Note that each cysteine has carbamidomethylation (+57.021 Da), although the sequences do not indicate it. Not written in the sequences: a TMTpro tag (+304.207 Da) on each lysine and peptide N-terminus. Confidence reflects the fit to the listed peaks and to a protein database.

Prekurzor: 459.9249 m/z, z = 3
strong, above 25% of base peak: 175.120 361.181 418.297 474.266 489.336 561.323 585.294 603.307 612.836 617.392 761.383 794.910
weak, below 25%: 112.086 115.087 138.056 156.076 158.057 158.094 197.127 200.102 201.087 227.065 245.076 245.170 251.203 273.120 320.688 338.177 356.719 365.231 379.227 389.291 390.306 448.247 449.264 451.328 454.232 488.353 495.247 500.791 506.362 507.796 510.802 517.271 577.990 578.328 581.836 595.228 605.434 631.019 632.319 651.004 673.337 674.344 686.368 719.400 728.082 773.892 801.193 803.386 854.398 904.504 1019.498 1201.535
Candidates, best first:
#1 IAQSAELADR (high, 99%)
PTMs: only the fixed ones | Formula: C52[13C]7H101N15[15N]2O20 | Error: -4.0 ppm | Intensity explained: 47% | Bonds covered: 8 of 9 | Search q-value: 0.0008 | Protein: Microtubule-actin cross-linking factor 1, isoforms 6/7 (MACF1, O94854) | Protein positions: 1538-1547 | Order taken from the database: A8-D9
Explained peaks: y1 175.120, y3 361.181, y4 474.266, y5 603.307, y6 674.344, y7 761.383, b1 418.297, b2 489.336, b3 617.392, b6 904.504, y1-NH3 158.094, y2-NH3 273.120, y5-H2O 585.294, a1 390.306, internal AQ 200.102, internal AE 201.087, Imm-R-NH3 112.086

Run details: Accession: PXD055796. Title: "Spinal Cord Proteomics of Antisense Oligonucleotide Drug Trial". Material from Homo sapiens was analysed. Sample details: run type: fraction series; material: spinal cord tissue; extract: high-pH reversed-phase peptide fraction; fraction: 55. Digested with trypsin. Tandem mass spectra were obtained on Orbitrap Astral by means of HCD fragmentation.